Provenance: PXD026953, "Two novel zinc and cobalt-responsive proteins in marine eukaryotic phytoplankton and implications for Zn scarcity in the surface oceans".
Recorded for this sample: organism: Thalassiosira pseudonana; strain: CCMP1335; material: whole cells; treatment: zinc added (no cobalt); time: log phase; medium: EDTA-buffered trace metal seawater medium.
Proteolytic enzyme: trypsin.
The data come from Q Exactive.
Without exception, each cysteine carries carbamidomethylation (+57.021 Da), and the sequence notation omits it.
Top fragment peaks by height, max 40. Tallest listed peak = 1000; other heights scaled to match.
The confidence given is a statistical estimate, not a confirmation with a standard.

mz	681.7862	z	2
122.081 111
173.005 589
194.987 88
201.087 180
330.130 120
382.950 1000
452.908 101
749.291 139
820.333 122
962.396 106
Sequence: AEEAAAAGGDDEEK, 0.90
Monoisotopic mass: 1361.5583 Da
Explained intensity: 22%
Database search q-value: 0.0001
Order not fixed by the main ion series: A1-E2, G8-K14
Peaks accounted for: 201.09 b2, 749.29 y7, 820.33 y8, 330.13 b3